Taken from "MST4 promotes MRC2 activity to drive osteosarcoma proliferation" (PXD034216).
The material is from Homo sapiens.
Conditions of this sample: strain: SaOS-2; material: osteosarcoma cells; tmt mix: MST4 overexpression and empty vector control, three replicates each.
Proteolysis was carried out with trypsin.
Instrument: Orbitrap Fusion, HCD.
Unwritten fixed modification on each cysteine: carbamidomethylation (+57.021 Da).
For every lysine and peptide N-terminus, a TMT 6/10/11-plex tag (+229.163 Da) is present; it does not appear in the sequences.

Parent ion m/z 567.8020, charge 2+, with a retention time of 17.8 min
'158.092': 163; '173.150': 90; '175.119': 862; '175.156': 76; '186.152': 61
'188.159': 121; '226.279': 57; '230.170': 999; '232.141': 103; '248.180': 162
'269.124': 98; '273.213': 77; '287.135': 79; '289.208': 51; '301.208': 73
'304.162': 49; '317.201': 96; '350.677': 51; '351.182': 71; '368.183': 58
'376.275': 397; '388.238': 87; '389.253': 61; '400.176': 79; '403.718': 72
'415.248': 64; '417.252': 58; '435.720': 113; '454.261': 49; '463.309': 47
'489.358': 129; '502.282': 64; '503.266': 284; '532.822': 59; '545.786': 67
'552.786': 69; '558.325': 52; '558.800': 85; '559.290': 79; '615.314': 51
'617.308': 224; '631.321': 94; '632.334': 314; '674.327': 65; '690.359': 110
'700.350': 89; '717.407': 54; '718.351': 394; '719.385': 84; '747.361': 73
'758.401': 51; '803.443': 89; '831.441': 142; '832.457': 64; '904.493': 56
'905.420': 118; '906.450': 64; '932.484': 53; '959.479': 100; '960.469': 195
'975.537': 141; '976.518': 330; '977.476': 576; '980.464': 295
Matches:
- SADNTLER: 99%
Modifications: only the fixed ones
Chemical formula: C43[13C]4H80N13[15N]O18
Backbone bonds with an ion: 7 of 7
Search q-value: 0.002
Precursor neutral mass: 1133.589 Da
Order not shown by the fragments: none
Ion assignments: 158.09 [y1-NH3+], 175.12 [y1+], 230.17 [intact tag], 287.14 [y2-NH3+], 289.21 [a1+], 304.16 [y2+], 317.20 [b1+], 388.24 [b2+], 503.27 [b3+], 558.80 [parent-H2O++], 559.29 [parent-NH3++], 615.31 [y5-NH3+], 617.31 [b4+], 632.33 [y5+], 690.36 [a5+], 700.35 [b5-H2O+], 718.35 [b5+], 747.36 [y6+], 803.44 [a6+], 831.44 [b6+], 932.48 [a7+], 960.47 [b7+]